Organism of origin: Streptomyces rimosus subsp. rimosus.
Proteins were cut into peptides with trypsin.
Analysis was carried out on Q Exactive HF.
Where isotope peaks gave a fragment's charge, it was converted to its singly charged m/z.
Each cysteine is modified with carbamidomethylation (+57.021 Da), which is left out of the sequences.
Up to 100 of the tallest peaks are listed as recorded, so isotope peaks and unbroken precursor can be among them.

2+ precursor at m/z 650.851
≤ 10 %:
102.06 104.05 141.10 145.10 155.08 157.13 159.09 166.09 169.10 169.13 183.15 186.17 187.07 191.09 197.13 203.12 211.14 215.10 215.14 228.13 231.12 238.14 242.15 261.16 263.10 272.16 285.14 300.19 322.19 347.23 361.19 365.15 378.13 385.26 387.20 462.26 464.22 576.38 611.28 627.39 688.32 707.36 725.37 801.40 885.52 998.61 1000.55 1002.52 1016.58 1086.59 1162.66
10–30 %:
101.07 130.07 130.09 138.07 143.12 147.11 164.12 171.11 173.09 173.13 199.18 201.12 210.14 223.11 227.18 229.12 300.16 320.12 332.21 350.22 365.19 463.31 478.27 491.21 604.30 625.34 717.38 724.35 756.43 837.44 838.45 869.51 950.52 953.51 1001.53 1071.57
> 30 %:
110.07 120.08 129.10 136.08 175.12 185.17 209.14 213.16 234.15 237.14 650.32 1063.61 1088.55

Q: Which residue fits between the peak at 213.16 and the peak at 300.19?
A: Spacing 87.03 -> serine (S), residue mass 87.03.

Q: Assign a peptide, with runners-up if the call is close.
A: VLSYNVFLMSK (99%)

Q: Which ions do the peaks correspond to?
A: imm. M (104.05), imm. F (120.08), y1-H2O (129.10), y1-NH3 (130.09), imm. Y (136.08), y1 (147.11), a2 (185.17), a2+i (186.17), b2 (213.16), y2 (234.15), b3 (300.19), NVF internal (361.19), SYN internal (365.15), y3 (365.19), SYNV internal (464.22), y4 (478.27), y5 (625.34), y7 (838.45), y9 (1088.55)